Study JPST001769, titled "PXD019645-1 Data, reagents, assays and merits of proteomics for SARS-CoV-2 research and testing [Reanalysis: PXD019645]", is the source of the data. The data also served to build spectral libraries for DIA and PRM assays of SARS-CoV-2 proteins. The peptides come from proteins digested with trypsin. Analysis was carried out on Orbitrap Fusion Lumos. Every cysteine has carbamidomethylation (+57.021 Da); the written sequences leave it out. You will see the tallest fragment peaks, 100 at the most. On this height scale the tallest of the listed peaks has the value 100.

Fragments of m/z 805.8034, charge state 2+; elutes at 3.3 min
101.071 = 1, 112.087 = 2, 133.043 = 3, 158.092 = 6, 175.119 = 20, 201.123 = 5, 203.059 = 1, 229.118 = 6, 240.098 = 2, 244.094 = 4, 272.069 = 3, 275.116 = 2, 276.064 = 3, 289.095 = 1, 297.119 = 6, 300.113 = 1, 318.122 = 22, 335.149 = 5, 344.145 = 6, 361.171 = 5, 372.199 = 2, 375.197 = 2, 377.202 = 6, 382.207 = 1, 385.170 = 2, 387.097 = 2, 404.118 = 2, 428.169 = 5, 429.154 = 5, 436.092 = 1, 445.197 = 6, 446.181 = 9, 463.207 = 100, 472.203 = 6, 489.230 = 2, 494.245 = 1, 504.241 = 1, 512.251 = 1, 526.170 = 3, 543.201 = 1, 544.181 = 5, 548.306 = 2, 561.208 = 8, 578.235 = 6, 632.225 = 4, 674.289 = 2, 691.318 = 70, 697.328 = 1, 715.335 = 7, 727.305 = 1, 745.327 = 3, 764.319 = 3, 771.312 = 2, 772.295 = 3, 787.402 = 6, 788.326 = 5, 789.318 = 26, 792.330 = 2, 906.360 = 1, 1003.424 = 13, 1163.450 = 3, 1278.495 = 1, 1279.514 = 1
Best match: ATCDCPNCQEAER
ID confidence: 0.90
Modified residues: only the fixed ones
Calculated mass: 1609.5919 Da
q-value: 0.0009
Precursor neutral mass: 1609.592 Da
Stretches of unproven order: A1-C3, C8-Q9, A11-E12
Fragment matches: [(101.071, "Q immonium"), (112.087, "R-NH3 immonium"), (133.043, "C(cam) immonium"), (158.092, "y1-NH3"), (175.119, "y1"), (375.197, "y3"), (504.241, "y4"), (792.330, "y6"), (906.360, "y7"), (1003.424, "y8"), (1163.450, "y9"), (1278.495, "y10")]